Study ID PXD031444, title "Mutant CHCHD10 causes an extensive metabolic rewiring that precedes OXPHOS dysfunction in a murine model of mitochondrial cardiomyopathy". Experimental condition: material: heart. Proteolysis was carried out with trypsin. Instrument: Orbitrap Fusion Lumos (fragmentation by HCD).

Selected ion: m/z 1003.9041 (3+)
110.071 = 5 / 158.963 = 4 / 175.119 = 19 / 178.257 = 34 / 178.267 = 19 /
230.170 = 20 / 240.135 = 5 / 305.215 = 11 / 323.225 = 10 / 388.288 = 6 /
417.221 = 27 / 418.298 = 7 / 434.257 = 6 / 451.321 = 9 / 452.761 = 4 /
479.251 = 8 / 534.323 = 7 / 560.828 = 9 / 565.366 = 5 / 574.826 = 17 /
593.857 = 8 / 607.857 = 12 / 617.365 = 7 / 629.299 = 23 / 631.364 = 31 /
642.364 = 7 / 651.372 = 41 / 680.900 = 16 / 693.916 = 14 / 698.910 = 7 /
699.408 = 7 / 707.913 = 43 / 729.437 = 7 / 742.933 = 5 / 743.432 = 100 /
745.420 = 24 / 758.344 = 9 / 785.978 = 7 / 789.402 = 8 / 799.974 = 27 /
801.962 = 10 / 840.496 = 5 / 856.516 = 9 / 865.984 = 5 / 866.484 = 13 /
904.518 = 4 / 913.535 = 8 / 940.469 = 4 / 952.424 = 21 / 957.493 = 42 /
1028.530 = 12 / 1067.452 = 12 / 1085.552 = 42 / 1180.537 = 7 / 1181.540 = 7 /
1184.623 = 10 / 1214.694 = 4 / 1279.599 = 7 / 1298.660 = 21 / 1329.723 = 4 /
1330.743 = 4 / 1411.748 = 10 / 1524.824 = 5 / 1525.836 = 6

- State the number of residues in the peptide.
  It has 24 residues.

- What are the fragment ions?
  y1 175.119 | y8 789.402 | y10 957.493 | y10++ 479.251 | y11 1028.530 | y12 1085.552 | y13 1184.623 | y14 1298.660 | y15 1411.748 | y16 1524.824 | b1 434.257 | b4++ 534.323 | b5 1214.694 | b5++ 607.857 | b6++ 651.372 | b7++ 707.913 | b8++ 743.432 | b9++ 799.974 | b10++ 856.516 | b11++ 913.535 | y10-NH3 940.469 | b6-H2O++ 642.364 | b7-H2O++ 698.910 | internal APA 240.135 | intact tag 305.215 | b7-H2O++ isotope 699.408 | y16 isotope 1525.836

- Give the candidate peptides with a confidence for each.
  [TMTpro]-EK[TMTpro]SNFSLAILNVGAPAAGMNAAVR
Estimated confidence: 0.99
Apparently also in the isolation window: [TMTpro]-RDVQTPFLVELEVLDGHEPDGGQR/3 at m/z 1004.19, with y4 417.221 | y6 629.299 | y7 758.344 | b5 904.518 | y9 952.424 | y10 1067.452 | y11 1180.537 | y12 1279.599